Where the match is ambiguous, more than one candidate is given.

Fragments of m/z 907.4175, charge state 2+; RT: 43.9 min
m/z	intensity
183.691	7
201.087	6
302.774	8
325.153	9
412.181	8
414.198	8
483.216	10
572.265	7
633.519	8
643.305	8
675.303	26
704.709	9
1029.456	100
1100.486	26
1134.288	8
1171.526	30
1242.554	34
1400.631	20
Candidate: EAAAASAAAAPAADGEEQGR
Chance of being right: 0.90
Modified residues: none; Molecular formula: C72H116N24O31; Monoisotopic mass: 1812.8238 Da; Error: -1.9 ppm; Matched intensity: 88%; Cleavages seen: 7 of 19; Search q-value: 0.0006; From protein: GRIP domain-containing protein (CHLRE_09g398808v5, A0A2K3DEU8); Taxon: Chlamydomonas reinhardtii; Order not fixed by the main ion series: E1-A2, S6-A7, P11-D14, G15-R20
Peak annotations:
183.691	7	none
201.087	6	b2
302.774	8	none
325.153	9	b4-H2O
412.181	8	int PAADG
414.198	8	b5
483.216	10	b6-H2O
572.265	7	b7
633.519	8	none
643.305	8	b8
675.303	26	y6
704.709	9	none
1029.456	100	y10
1100.486	26	y11
1134.288	8	none
1171.526	30	y12
1242.554	34	y13
1400.631	20	y15

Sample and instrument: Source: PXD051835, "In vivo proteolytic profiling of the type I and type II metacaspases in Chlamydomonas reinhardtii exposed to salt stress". This sample is of Chlamydomonas reinhardtii origin. The enzyme used for digestion was trypsin. Instrument used: Q Exactive HF.